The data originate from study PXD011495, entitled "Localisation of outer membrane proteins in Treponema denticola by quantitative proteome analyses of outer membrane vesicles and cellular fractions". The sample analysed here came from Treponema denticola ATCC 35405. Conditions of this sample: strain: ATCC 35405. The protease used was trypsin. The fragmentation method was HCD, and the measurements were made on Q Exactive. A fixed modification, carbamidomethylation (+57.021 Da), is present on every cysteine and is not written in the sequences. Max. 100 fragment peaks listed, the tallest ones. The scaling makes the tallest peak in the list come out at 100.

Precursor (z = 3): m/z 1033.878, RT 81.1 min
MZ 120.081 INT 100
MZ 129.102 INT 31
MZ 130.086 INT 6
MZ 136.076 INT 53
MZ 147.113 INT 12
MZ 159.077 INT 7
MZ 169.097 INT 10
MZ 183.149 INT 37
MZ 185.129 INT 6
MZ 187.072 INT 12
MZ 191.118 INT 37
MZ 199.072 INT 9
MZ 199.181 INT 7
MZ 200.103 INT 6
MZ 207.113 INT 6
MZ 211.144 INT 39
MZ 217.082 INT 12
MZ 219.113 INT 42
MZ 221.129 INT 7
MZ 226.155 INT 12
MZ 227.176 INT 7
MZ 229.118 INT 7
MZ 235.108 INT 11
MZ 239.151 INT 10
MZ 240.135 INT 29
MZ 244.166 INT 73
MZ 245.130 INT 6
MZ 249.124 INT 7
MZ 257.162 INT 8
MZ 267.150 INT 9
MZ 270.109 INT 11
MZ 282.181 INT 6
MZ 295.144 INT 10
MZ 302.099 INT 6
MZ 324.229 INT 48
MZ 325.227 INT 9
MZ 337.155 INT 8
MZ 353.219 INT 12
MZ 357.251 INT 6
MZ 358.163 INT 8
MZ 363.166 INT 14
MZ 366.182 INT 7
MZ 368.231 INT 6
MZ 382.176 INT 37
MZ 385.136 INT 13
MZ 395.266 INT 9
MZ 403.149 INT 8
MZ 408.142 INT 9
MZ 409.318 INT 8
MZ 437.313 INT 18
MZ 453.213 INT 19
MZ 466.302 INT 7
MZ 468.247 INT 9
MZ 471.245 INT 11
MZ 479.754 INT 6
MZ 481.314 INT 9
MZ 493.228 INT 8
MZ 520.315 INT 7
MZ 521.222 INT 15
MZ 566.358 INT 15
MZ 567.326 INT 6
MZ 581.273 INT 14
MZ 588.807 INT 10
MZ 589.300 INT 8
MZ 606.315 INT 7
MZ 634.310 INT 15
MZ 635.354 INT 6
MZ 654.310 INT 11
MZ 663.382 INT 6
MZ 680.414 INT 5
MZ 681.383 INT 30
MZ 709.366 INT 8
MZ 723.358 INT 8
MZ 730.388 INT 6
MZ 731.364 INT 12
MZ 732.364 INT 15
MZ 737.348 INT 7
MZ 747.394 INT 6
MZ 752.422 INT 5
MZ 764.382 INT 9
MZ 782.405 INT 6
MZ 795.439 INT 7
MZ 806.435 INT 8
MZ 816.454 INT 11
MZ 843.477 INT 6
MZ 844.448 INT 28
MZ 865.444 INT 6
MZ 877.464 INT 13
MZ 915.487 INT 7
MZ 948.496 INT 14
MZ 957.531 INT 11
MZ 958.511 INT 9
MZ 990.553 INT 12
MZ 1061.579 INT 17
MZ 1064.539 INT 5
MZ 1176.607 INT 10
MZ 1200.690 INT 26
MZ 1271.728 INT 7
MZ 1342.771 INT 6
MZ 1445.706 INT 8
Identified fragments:
ion	m/z
F immonium	120.081
y1-H2O	129.102
y1-NH3	130.086
Y immonium	136.076
y1	147.113
internal-DA-CO	159.077
internal-PA	169.097
internal-PI-CO	183.149
internal-AI	185.129
internal-DA	187.072
a2	191.118
internal-DT-H2O	199.072
internal-IL-CO	199.181
internal-AQ	200.103
internal-YA-CO	207.113
internal-PI	211.144
internal-DT	217.082
b2	219.113
internal-TF-CO	221.129
y2-H2O	226.155
internal-IL	227.176
internal-ID	229.118
internal-YA	235.108
internal-PAA	240.135
y2	244.166
internal-TF	249.124
internal-QK	257.162
internal-FF-CO	267.150
internal-API	282.181
internal-FF	295.144
internal-DAD	302.099
internal-PIL	324.229
internal-PAAI	353.219
y3	357.251
internal-IED	358.163
internal-YAQ	363.166
internal-FFA	366.182
internal-KPAA	368.231
b3	382.176
internal-APIL	395.266
internal-DADT	403.149
internal-EDY	408.142
internal-PILI	437.313
b4	453.213
internal-PAAID	468.247
internal-LIED	471.245
y4	520.315
internal-IEDY	521.222
internal-PILIE	566.358
b5	581.273
b11^2	588.807
internal-PILIED	681.383
b6	709.366
b14-H2O^2	723.358
b14^2	732.364
y6	764.382
b8	877.464
b9	948.496
y8	990.553
b10	1061.579
b11	1176.607
y10	1200.690
y11	1271.728
y12	1342.771
b14-H2O	1445.706
Proposed sequence: AFYAQKPAAIDADTFFAAPILIEDYIPK
Chance of being right: 99%
Molecular formula: C149H219N31O41
Matched intensity: 78%
Order not shown by the fragments: A1-F2, P7-A8, A12-T14, P19-I20, E23-D24